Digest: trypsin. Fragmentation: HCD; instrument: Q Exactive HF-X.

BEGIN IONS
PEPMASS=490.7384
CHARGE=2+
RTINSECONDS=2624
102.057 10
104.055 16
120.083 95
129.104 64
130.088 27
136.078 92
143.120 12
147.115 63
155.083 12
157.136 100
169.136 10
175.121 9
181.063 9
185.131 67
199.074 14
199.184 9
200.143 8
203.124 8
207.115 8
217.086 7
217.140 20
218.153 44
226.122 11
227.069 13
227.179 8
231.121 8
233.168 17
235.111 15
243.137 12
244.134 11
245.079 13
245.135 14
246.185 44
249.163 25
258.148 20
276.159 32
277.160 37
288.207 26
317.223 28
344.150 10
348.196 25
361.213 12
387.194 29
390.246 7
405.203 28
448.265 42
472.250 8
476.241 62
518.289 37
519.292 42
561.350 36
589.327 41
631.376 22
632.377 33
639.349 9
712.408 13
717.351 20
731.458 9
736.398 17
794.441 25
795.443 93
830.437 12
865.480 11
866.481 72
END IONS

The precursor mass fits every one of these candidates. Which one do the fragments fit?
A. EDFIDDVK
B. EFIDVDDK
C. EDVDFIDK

(A)

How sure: secure
Interpreted peaks: a1 (102.057); imm. F (120.083); y1-H2O (129.104); y1-NH3 (130.088); y1 (147.115); a2 (217.086); b2-H2O (227.069); b2 (245.079); y2 (246.185); internal IDD (344.150); y3 (361.213); y4 (476.241); y5 (589.327); y6 (736.398)